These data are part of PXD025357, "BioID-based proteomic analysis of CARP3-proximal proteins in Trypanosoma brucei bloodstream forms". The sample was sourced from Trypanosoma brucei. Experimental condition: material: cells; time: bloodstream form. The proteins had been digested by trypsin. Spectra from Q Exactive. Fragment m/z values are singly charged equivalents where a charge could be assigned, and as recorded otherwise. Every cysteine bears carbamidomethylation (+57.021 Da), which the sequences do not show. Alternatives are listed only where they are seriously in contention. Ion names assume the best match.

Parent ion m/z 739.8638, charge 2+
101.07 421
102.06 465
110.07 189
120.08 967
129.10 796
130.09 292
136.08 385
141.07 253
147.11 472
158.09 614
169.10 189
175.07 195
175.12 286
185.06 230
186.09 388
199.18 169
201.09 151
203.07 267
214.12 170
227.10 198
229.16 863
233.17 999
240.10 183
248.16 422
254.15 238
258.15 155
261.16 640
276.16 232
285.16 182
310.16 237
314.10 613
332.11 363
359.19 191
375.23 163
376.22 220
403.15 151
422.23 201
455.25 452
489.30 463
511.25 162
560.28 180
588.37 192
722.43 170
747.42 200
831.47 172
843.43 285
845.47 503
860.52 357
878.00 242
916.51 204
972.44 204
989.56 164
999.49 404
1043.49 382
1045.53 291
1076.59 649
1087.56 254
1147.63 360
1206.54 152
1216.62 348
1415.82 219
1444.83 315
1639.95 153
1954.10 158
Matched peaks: 147.11 is y_1, 747.42 is y_6, 860.52 is y_7, 989.56 is y_8, 1076.59 is y_9, 1147.63 is y_10, 203.07 is b_2, 332.11 is b_3, 403.15 is b_4, 129.10 is y_1-18, 130.09 is y_1-17, 185.06 is b_2-18, 314.10 is b_3-18, 175.07 is a_2, 102.06 is E immonium
Interpretation: DSEASEIQ[Deamidated]TELKK (good)
Modifications: deamidation on Q8; Precursor error: -1.2 ppm; Explained intensity: 27%; Backbone bonds with an ion: 7 of 12; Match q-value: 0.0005; Observed mass: 1477.713 Da; Order not fixed by the main ion series: D1-S2, Q8-K12